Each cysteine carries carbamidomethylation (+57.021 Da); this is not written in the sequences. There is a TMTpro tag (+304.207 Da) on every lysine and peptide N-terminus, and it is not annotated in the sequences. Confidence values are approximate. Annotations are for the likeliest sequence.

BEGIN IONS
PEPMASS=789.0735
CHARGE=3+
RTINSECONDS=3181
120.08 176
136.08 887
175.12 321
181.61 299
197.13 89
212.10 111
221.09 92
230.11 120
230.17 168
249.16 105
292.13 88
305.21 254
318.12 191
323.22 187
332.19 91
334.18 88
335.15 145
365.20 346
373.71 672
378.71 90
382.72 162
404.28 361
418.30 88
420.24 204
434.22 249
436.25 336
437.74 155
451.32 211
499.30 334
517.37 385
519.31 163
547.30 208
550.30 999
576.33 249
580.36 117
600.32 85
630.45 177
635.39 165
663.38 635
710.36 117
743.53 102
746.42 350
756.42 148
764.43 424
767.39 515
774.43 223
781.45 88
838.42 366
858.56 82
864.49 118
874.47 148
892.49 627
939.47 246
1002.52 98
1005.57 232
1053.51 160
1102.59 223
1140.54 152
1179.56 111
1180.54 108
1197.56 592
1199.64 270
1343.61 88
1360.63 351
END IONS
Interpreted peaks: 175.12 (y1+ +R), 335.15 (y2+ +C), 434.22 (y3+ +V), 547.30 (y4+ +I), 710.36 (y5+ +Y), 767.39 (y6+ +G), 838.42 (y7+ +A), 939.47 (y8+ +T), 1053.51 (y9+ +N), 1140.54 (y10+ +S), 1197.56 (y11+ +G), 1360.63 (y12+ +Y), 436.25 (b1+ +M), 550.30 (b2+ +N), 663.38 (b3+ +L), 764.43 (b4+ +T), 892.49 (b5+ +Q), 1005.57 (b6+ +L), 318.12 (y2-NH3+), 1179.56 (y11-H2O+), 1180.54 (y11-NH3+), 1343.61 (y12-NH3+), 746.42 (b4-H2O+), 874.47 (b5-H2O+), 635.39 (a3+), 864.49 (a5+), 212.10 (internal TQ-H2O), 221.09 (internal YG), 230.11 (internal TQ), 292.13 (internal AGY), 334.18 (internal LYG), 136.08 (imm. Y), 305.21 (tag ion)
Matches:
  MNLTQLYGSNTAGYIVCR | firm, 99%
Modified residues: only the fixed ones; Chemical formula: C96[13C]7H166N26[15N]2O31S2; Monoisotopic mass: 2364.1891 Da; Precursor error: +4.1 ppm; Bond coverage: 17 of 17; Protein: Nuclear pore complex protein Nup160 (NUP160, Q12769); Species: Homo sapiens; Precursor neutral mass: 2364.199 Da

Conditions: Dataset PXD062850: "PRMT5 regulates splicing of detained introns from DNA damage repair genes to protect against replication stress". Sampled organism(s): Homo sapiens. Sample conditions: material: Merkel cell carcinoma cells. Proteins were subjected to digestion with trypsin. Mass spectrometer: Orbitrap Eclipse. Fragmentation method: HCD.